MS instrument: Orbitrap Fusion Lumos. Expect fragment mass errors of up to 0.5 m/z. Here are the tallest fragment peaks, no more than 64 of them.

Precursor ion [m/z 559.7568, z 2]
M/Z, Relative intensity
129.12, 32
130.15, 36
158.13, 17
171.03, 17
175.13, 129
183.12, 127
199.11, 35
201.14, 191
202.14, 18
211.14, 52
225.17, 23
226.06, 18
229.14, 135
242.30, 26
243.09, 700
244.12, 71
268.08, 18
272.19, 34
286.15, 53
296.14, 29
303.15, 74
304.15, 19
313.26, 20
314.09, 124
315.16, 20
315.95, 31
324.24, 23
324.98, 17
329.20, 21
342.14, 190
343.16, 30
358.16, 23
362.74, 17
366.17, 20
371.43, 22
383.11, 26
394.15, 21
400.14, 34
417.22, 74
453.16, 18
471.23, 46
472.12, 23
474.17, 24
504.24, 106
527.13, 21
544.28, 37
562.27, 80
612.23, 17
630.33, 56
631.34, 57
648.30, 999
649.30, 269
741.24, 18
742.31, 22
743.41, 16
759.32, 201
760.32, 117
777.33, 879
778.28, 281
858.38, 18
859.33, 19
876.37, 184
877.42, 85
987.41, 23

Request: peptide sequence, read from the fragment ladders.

Precursor record: m/z 559.7568 | charge 2+ | neutral mass 1117.499 Da.

y-ion series, C-terminus onward, starting at 19.018 (water plus a proton):
y1 175.13: +156.11 = R
y2 303.15: +128.02 = K/Q
y3 417.22: +114.07 = N
y4 504.24: +87.02 = S
y6 648.30: +144.06 = a gap consistent with G + S
y7 777.33: +129.03 = E
y8 876.37: +99.04 = V
Step from the final y ion to the whole peptide (MH+): 242.14 = a gap consistent with E + L/I, or K/Q + N

b series, reading in from the N-terminus, initial value a proton (1.007):
b2 243.09: +242.08 = a gap consistent with E + L/I, or K/Q + N
b3 342.14: +99.05 = V
b4 471.23: +129.09 = E

These steps get as far as <242.08>VE<144.06>SN(K/Q)R, leaving the gaps open.

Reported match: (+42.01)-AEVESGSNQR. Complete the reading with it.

Gap 242.08 -> (+42.01)-AE (242.090)
Gap 144.06 -> SG (144.053)
Total: 1117.500 Da calculated, 1117.499 Da from the precursor.

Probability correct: 0.99
Interpreted peaks: {"648.30": "y6", "777.33": "y7", "243.09": "b2", "778.28": "y7 13C", "649.30": "y6 13C", "759.32": "y7-H2O", "342.14": "b3", "876.37": "y8", "175.13": "y1", "314.09": "a3", "504.24": "y4", "877.42": "y8 13C", "417.22": "y3", "303.15": "y2", "631.34": "y6-NH3", "630.33": "y6-H2O", "286.15": "y2-NH3", "471.23": "b4", "544.28": "y5-NH3", "400.14": "y3-NH3", "987.41": "y9-H2O", "324.24": "b3-H2O", "225.17": "b2-H2O", "453.16": "b4-H2O", "858.38": "y8-H2O"}